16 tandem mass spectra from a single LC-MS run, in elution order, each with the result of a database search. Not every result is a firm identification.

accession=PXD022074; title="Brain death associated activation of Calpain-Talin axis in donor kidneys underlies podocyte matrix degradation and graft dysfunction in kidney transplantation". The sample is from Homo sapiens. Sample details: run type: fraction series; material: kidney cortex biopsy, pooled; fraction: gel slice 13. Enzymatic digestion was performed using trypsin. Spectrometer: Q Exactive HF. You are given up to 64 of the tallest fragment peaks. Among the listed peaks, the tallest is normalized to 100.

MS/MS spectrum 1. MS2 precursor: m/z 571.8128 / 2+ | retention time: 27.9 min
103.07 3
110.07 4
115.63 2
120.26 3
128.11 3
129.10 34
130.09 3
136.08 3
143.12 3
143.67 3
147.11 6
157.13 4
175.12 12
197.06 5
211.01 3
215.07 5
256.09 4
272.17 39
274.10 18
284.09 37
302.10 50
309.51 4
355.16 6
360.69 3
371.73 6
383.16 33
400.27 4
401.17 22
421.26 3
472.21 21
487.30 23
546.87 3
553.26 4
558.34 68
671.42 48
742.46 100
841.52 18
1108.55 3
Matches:
  [+42.0106]-DGSVAIASKPR (0.90)
Chemical formula: C48H83N15O17
Error: +1.7 ppm
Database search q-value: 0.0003
Organism: Homo sapiens
Neutral mass: 1141.611 Da
Marked peaks:
742.46 → y7
558.34 → y5
302.10 → b3
671.42 → y6
272.17 → y2
284.09 → b3-H2O
383.16 → b4-H2O
487.30 → y4
401.17 → b4
472.21 → b5
841.52 → y8
274.10 → a3
175.12 → y1
371.73 → y7++
215.07 → b2
197.06 → b2-H2O
400.27 → y3
421.26 → y8++

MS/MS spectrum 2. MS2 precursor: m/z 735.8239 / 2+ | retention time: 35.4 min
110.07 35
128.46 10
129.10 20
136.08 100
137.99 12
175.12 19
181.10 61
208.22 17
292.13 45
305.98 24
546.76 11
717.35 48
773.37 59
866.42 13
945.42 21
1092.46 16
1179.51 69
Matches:
  YQSFGN[+0.9840]NHFAER (0.85)
Chemical formula: C65H87N19O21
Error: +0.6 ppm
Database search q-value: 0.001
Organism: Homo sapiens
Neutral mass: 1469.633 Da
Marked peaks:
136.08 → Y immonium
1179.51 → y10
773.37 → y6
292.13 → b2
110.07 → H immonium
945.42 → y8
175.12 → y1
1092.46 → y9
546.76 → y9++

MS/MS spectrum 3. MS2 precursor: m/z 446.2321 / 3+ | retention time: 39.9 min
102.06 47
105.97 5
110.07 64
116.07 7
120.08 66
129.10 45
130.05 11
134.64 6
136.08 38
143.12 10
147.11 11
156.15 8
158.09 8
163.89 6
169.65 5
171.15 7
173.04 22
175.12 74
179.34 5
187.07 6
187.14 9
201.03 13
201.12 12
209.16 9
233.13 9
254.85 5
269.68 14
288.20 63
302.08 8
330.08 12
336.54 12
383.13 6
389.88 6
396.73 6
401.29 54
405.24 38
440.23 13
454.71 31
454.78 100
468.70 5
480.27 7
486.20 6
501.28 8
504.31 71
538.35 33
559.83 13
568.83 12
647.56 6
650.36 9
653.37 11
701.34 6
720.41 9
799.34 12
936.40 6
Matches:
  C[+39.9949]GEVVRDHIIR (0.75)
Neutral mass: 1335.674 Da
Marked peaks:
454.78 → y7++
175.12 → y1
504.31 → y8++
110.07 → H immonium
288.20 → y2
401.29 → y3
102.06 → E immonium
405.24 → y6++
538.35 → y4
173.04 → a2
269.68 → y4++
440.23 → prec-H2O+++
559.83 → y9-H2O++
201.03 → b2
799.34 → b7
568.83 → y9++
336.54 → y8+++
330.08 → b3
653.37 → y5
302.08 → a3
158.09 → y1-NH3
396.73 → y6-NH3++
936.40 → b8
187.07 → GE internal

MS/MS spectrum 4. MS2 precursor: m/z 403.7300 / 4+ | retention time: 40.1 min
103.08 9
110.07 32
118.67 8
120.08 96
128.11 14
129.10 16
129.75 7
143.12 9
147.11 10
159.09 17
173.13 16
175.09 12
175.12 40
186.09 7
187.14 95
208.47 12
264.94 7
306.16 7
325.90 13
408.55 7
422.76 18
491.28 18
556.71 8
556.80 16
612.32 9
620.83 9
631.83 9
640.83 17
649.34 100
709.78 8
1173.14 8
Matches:
  VTLGQMHGLLTERR as its M+1 isotope (0.99)
Chemical formula: C68H119N23O20S
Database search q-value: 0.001
Organism: Homo sapiens
Neutral mass: 1610.891 Da (M+1 peak)
Marked peaks:
649.34 → y11++
175.12 → y1
110.07 → H immonium
491.28 → y8++
422.76 → y7++
640.83 → b12++
556.80 → y9++
173.13 → a2
631.83 → b12-H2O++
620.83 → y10++
612.32 → b6-H2O
186.09 → GQ internal

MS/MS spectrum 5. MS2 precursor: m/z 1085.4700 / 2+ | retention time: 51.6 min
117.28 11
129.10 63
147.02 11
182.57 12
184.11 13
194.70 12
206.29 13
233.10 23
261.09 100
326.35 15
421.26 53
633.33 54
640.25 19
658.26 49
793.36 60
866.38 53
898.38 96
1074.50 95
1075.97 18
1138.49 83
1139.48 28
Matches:
  MELPGGTGC[+57.0215]QPTM[+15.9949]C[+57.0215]PDVFR as its M+1 isotope (0.85)
Chemical formula: C89H141N25O30S4
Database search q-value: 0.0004
Organism: Homo sapiens
Neutral mass: 2168.925 Da (M+1 peak)
Marked peaks:
261.09 → b2
898.38 → y16++
1074.50 → y9-CH4SO
1138.49 → y9
793.36 → y6
633.33 → y5
866.38 → y16-CH4SO++
421.26 → y3
233.10 → a2
1075.97 → prec-H2O++

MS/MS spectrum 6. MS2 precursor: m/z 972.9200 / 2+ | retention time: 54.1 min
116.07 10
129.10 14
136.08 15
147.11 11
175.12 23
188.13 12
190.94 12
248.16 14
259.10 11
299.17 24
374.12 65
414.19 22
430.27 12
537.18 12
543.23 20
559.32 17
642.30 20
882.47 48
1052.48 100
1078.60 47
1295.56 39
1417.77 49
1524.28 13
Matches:
  [+42.0106]-TDDYLDQPC[+57.0215]YETINR (0.35)
Neutral mass: 1943.825 Da
Marked peaks:
1052.48 → y8
374.12 → b3
1295.56 → y10
175.12 → y1
136.08 → Y immonium
537.18 → b4
259.10 → b2
116.07 → a1

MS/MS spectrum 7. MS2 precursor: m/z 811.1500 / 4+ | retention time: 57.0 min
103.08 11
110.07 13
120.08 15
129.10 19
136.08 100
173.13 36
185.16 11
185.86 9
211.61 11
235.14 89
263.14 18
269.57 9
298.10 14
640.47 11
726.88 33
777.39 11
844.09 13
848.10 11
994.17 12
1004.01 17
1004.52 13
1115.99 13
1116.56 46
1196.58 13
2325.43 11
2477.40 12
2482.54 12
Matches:
  YVYVWHC[+57.0215]PQGPGLETPLVADTSGAYFRR as its M+2 isotope (0.60)
Neutral mass: 3240.571 Da (M+2 peak)
Marked peaks:
136.08 → Y immonium
235.14 → a2
1116.56 → y21++
726.88 → y13++
263.14 → b2
1004.01 → y19++
120.08 → F immonium
298.10 → HC[+57.0215] internal
110.07 → H immonium
1196.58 → y22++
777.39 → y14++

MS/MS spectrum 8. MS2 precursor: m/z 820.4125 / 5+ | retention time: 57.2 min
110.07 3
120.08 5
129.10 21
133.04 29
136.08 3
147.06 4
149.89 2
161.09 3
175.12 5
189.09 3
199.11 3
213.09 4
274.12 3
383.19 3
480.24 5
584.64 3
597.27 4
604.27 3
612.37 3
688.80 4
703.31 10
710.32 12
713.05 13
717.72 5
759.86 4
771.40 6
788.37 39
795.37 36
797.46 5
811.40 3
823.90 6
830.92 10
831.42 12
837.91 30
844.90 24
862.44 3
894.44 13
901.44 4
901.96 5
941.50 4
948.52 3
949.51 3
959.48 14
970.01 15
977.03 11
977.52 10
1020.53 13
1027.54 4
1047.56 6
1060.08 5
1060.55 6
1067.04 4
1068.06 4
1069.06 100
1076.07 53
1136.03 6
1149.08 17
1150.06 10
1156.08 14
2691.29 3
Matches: unknown
Neutral mass: 4097.026 Da

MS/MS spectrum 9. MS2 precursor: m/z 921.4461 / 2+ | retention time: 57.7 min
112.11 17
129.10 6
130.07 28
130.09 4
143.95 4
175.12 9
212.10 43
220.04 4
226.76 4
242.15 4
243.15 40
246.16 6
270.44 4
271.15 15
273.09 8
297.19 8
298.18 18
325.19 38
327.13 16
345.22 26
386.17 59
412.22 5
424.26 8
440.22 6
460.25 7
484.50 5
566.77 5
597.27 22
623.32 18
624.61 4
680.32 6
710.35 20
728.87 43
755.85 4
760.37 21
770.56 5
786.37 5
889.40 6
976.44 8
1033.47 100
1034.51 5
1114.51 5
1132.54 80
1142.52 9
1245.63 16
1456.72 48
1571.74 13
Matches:
  [+26.0157]-IMDPNIVGSEHYDVAR (0.85)
Error: -0.1 ppm
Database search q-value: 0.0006
Organism: Homo sapiens
Neutral mass: 1840.878 Da
Marked peaks:
1033.47 → y9
1132.54 → y10
386.17 → b3
1456.72 → y13
728.87 → y13++
212.10 → PN internal
243.15 → a2
325.19 → PNI internal
345.22 → y3
597.27 → b5
760.37 → y6
710.35 → b6
623.32 → y5
112.11 → a1
1245.63 → y11
327.13 → DPN internal
271.15 → b2
1571.74 → y14
175.12 → y1
976.44 → y8
424.26 → PNIV internal
460.25 → y4
889.40 → y7
680.32 → y12++
440.22 → DPNI internal
246.16 → y2
786.37 → y14++
1114.51 → y10-H2O
566.77 → y10++

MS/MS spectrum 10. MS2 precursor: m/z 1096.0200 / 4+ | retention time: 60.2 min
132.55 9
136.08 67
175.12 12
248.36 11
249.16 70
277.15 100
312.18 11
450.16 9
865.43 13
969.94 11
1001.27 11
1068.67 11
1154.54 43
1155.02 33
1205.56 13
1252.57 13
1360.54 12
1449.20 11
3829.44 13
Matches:
  LYVYNTDTDNC[+57.0215]REVIITPNSAWGGEGSLGC[+57.0215]GIGYGYLHR as its M+3 isotope (0.40)
  LYVYNTDTDNC[+57.0215]REVIITPN[+0.9840]SAWGGEGSLGC[+57.0215]GIGYGYLHR as its M+2 isotope (0.10)
Deamidation and a 13C precursor both add about 1 Da.
Neutral mass: 4380.051 Da (M+3 peak)
Marked peaks (top candidate):
277.15 → b2
249.16 → a2
136.08 → Y immonium
1154.54 → y22++
865.43 → y7
1252.57 → y11
175.12 → y1
969.94 → y18++
312.18 → y2

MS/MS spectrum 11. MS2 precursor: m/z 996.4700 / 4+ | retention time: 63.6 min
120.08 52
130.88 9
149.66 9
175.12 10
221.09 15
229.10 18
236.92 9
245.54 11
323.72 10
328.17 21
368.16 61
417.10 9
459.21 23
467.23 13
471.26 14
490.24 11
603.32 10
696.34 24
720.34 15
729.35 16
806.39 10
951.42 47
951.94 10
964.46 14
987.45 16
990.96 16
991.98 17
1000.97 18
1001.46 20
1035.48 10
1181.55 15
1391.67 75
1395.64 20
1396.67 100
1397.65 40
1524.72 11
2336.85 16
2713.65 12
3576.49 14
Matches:
  AFITHAGSHGVYESIC[+57.0215]NGVPMVMMPLFGDQMDNAKR as its M+2 isotope (0.50)
  AFITHAGSHGVYESIC[+57.0215]N[+0.9840]GVPMVMMPLFGDQMDNAKR as its M+1 isotope (0.10)
Deamidation and a 13C precursor both add about 1 Da.
Neutral mass: 3981.851 Da (M+2 peak)
Marked peaks (top candidate):
1391.67 → y12
120.08 → F immonium
951.42 → b18++
696.34 → y12++
459.21 → PMVM internal
328.17 → VPM internal
1001.46 → y26+++
229.10 → PM internal
1000.97 → b19++
991.98 → b19-H2O++
990.96 → y17++
729.35 → b14++
1181.55 → y10
720.34 → b14-H2O++
490.24 → b10++
175.12 → y1
603.32 → y5

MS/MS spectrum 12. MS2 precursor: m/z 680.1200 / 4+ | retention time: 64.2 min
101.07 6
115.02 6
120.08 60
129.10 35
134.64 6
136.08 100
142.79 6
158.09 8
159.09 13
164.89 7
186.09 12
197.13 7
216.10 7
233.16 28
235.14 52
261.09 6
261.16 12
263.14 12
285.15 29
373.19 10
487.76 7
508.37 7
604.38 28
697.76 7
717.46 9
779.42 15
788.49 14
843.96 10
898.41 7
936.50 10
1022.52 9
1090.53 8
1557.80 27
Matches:
  VYNAVANLWKPWLDEEAISTLRK as its M+1 isotope (0.80)
Neutral mass: 2716.451 Da (M+1 peak)
Marked peaks:
136.08 → Y immonium
235.14 → a2
129.10 → y1-H2O
285.15 → NAV internal
604.38 → y5
1557.80 → y13
779.42 → y13++
788.49 → y7
159.09 → W immonium
263.14 → b2
186.09 → NA internal
936.50 → y15++
717.46 → y6
158.09 → NA-CO internal

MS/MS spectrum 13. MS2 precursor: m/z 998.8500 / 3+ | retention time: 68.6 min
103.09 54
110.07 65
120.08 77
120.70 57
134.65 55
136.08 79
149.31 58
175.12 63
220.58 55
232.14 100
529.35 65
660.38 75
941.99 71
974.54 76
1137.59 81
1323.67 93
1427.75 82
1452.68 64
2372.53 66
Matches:
  LRVVAQSTNSEEIIEGEYNTVMLAIGR as its M+2 isotope (0.90)
Chemical formula: C128H214N36O44S
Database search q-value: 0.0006
Organism: Homo sapiens
Neutral mass: 2993.528 Da (M+2 peak)
Marked peaks:
232.14 → y2
1323.67 → y12
1427.75 → b13
1137.59 → y10
136.08 → Y immonium
974.54 → y9
660.38 → y6
529.35 → y5
175.12 → y1

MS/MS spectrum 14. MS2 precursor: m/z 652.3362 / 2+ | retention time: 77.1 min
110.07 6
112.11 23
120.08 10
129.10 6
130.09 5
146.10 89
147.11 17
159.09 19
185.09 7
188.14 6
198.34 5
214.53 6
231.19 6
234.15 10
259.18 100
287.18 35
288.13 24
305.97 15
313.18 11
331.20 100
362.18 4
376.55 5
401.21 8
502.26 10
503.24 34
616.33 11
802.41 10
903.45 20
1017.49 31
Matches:
  [+26.0157]-IFNTWLGDPSK (0.85)
Error: -2.3 ppm
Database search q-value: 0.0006
Organism: Homo sapiens
Neutral mass: 1302.658 Da
Marked peaks:
259.18 → a2
331.20 → y3
287.18 → b2
503.24 → y5
1017.49 → y9
288.13 → TW internal
112.11 → a1
903.45 → y8
159.09 → W immonium
147.11 → y1
313.18 → y3-H2O
616.33 → y6
502.26 → b4
802.41 → y7
234.15 → y2
120.08 → F immonium
401.21 → b3
185.09 → PS internal
129.10 → y1-H2O
130.09 → y1-NH3

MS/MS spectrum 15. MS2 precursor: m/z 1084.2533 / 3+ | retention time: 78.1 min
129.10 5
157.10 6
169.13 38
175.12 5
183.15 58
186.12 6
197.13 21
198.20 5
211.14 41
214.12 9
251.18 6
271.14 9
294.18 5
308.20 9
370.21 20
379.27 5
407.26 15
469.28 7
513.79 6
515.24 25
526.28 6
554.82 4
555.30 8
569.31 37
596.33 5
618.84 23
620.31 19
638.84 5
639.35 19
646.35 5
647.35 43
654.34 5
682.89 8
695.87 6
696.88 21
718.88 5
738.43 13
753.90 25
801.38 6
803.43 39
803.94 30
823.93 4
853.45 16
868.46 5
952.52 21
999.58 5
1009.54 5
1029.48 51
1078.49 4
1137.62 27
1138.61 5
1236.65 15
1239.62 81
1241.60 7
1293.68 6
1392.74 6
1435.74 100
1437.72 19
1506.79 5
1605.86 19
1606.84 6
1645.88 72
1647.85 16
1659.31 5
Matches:
  [+26.0157]-KYAHLVDVGQVGVNVPIPVPLPMFSFTGSR (0.40)
Neutral mass: 3249.738 Da
Marked peaks:
1435.74 → y13
1239.62 → y11
1645.88 → y15
183.15 → PI-CO internal
1029.48 → y9
647.35 → b12++
211.14 → PI internal
803.43 → b15++
169.13 → VP-CO internal
569.31 → b10++
1137.62 → b10
515.24 → y9++
753.90 → b14++
618.84 → b11++
197.13 → VP internal
952.52 → b8
696.88 → b13++
370.21 → VGVN internal
1605.86 → b15
639.35 → b5
620.31 → y11++
853.45 → b7
1236.65 → b11
407.26 → VPIP internal
738.43 → b6
271.14 → GVN internal
214.12 → VN internal
308.20 → PIP internal
186.12 → VN-CO internal
526.28 → b4
157.10 → VG internal
1392.74 → b13
1293.68 → b12
801.38 → y7
1506.79 → b14
129.10 → VG-CO internal
175.12 → y1
1009.54 → b9
638.84 → b12-NH3++

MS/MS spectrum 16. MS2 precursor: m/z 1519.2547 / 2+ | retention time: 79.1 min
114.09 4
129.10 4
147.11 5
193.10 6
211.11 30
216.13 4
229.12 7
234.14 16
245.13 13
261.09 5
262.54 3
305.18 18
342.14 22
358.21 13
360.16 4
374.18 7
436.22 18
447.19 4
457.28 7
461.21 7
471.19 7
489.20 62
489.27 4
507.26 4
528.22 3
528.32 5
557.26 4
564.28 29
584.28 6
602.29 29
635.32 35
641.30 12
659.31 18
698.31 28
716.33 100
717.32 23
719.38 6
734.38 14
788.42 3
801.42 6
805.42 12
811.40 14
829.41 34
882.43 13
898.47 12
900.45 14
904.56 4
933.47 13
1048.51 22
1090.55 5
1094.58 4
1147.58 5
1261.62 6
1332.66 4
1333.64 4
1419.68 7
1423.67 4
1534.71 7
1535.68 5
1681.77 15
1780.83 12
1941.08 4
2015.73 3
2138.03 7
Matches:
  [+42.0106]-VSMELGGLAPFIVFDSANVDQAVAGAMASK (0.85)
Chemical formula: C134H213N33O43S2
Error: +0.4 ppm
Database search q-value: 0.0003
Organism: Homo sapiens
Neutral mass: 3036.495 Da
Marked peaks:
716.33 → b7
489.20 → b4
635.32 → y7
829.41 → b8
211.11 → b2-H2O
602.29 → b5
564.28 → y6
698.31 → b7-H2O
342.14 → b3-H2O
1048.51 → y11
436.22 → y4
659.31 → b6
305.18 → y3
234.14 → y2
1681.77 → y17
734.38 → y8
811.40 → b8-H2O
900.45 → b9
882.43 → b9-H2O
358.21 → PFI internal
245.13 → PF internal
933.47 → y10
1780.83 → y18
805.42 → y9
641.30 → b6-H2O
461.21 → a4
2138.03 → y21
471.19 → b4-H2O
229.12 → b2
1534.71 → y16
374.18 → MEL internal
457.28 → PFIV internal
1419.68 → y15
584.28 → b5-H2O
1261.62 → y13
801.42 → a8
261.09 → ME internal
1147.58 → y12
147.11 → y1
129.10 → y1-H2O
1332.66 → y14
216.13 → y2-H2O
507.26 → y5
360.16 → b3
114.09 → a1